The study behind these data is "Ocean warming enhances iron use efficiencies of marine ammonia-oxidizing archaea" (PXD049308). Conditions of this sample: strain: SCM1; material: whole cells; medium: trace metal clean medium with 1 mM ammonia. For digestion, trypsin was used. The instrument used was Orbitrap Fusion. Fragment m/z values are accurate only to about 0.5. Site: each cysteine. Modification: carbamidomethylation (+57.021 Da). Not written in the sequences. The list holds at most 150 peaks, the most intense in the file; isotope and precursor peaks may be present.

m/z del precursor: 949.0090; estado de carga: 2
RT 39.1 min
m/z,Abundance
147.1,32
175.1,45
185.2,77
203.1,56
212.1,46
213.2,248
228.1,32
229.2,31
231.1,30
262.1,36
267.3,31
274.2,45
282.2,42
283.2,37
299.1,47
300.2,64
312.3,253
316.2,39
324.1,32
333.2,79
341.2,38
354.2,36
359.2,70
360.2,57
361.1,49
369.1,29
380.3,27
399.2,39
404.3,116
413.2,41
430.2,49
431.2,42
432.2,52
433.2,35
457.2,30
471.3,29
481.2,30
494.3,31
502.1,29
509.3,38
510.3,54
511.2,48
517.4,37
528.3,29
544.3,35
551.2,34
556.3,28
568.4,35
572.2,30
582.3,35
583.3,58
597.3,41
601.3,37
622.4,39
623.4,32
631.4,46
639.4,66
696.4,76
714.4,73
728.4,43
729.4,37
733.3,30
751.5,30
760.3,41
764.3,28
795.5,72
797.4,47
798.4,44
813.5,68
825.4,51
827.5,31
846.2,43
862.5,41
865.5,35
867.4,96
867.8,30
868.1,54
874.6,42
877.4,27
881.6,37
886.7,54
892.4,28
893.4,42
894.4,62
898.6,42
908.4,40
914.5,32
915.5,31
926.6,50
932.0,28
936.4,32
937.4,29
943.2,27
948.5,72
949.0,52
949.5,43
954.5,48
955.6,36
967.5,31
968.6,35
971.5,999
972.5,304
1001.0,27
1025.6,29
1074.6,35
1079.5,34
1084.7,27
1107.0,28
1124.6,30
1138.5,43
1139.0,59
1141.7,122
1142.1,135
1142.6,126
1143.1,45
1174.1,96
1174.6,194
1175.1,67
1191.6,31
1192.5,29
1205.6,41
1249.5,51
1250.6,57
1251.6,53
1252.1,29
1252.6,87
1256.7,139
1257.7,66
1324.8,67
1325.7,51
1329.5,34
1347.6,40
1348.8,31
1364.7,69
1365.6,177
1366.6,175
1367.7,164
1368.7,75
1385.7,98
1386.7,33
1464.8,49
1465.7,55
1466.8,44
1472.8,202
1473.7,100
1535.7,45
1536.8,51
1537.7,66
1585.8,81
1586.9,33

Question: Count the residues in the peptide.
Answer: Residues: 17.

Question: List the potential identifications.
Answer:
  VLVLSEDGIPNENLAWK [confident, 99%]

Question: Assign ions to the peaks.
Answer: y8 at 971.5; y8 isotope at 972.5; b3 at 312.3; b2 at 213.2; y13 at 1472.8; y11 at 1256.7; y10 at 1141.7; y3 at 404.3; y13 isotope at 1473.7; y12 at 1385.7; y14 at 1585.8; y2 at 333.2; a2 at 185.2; b8-H2O at 795.5; b8 at 813.5; y11 isotope at 1257.7; b9 at 926.6; y8-NH3 at 954.5; y5 at 631.4; a7 at 728.4; y7 at 874.6; y6 at 760.3; y2-NH3 at 316.2; y4 at 517.4; y8-NH3 isotope at 955.6; y12 isotope at 1386.7; y14 isotope at 1586.9; y1 at 147.1; b5-H2O at 494.3; y9 at 1084.7

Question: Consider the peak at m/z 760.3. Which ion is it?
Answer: m/z 760.3: y6, the last 6 residues (ENLAWK), charge 1+.

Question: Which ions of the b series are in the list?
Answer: b2, b3, b8 and b9.

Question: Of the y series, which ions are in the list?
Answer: y1, y2, y3, y4, y5, y6, y7, y8, y9, y10, y11, y12, y13 and y14.

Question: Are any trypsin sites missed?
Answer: The peptide contains none.